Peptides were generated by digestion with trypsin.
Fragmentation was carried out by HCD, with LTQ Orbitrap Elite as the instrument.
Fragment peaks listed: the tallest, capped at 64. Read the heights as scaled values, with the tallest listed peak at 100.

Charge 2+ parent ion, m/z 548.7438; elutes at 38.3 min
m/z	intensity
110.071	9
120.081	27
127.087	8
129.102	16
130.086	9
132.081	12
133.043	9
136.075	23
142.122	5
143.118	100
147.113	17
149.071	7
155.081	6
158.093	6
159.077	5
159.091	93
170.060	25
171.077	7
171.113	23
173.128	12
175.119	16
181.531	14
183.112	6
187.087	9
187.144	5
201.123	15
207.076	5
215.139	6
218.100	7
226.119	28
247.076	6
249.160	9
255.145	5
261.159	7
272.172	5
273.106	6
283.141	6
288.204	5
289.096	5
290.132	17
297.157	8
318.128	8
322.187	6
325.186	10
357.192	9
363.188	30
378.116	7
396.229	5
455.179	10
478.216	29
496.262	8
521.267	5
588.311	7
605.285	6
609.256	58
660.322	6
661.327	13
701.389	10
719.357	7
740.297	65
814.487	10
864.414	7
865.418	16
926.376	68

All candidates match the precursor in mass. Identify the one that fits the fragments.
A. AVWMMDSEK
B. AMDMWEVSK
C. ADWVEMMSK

Option A, AVWMMDSEK. Matched b and y ions per candidate: 8 for A, 1 for B and 1 for C.

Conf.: 99%
Explained peaks:
y1-18	129.102
y1-17	130.086
a2	143.118
y1	147.113
immonium W	159.091
b2	171.113
int MD	247.076
int WM-28	290.132
int WM	318.128
b3	357.192
y3	363.188
int MMD	378.116
y7-17^2	455.179
y4	478.216
y5	609.256
y6	740.297
y7	926.376